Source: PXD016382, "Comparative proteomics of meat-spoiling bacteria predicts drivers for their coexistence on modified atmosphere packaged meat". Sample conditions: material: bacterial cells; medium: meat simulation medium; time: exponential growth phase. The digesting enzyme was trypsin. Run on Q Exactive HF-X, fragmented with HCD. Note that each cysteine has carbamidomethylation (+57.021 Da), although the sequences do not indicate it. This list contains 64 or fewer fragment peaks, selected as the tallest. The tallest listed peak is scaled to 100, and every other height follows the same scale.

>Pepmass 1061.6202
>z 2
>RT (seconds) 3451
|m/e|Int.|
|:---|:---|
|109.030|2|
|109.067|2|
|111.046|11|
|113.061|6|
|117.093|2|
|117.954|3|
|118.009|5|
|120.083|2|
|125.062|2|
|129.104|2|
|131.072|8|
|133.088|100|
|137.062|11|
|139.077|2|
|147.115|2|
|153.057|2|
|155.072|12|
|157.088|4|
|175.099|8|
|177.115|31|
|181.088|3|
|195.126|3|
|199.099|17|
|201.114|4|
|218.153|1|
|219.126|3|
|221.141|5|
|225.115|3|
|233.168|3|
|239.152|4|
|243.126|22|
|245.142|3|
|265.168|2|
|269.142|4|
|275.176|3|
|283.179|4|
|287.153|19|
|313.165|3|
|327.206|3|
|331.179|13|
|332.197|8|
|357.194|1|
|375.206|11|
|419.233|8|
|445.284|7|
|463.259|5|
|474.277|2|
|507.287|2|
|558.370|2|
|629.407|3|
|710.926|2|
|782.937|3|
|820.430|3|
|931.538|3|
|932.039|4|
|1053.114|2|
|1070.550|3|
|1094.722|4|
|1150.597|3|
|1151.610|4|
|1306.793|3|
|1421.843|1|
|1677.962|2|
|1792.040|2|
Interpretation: FIGGVVENPDRPLVAILGGAK
Match confidence: highly likely
Other candidates: none
Modified residues: none
Molecular formula: C97H160N26O27
Calculated mass: 2121.1946 Da
Precursor mass error: +14.7 ppm
Share of listed intensity explained: 17%
Bonds covered: 13 of 20
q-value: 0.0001
Neutral mass: 2121.226 Da
Residues whose order the peaks leave open: F1-I2, V6-E7, P9-D10, R11-V14
Identified fragments: 147.115 (y1) | 218.153 (y2) | 275.176 (y3) | 332.197 (y4) | 445.284 (y5) | 558.370 (y6) | 629.407 (y7) | 1094.722 (y11) | 1306.793 (y13) | 710.926 (y14++) | 931.538 (y19++) | 375.206 (b4) | 474.277 (b5) | 782.937 (b15++) | 1677.962 (b16) | 129.104 (y1-H2O) | 357.194 (b4-H2O) | 233.168 (a2) | 1053.114 (parent-NH3++) | 120.083 (F immonium) | 932.039 (y19++ isotope)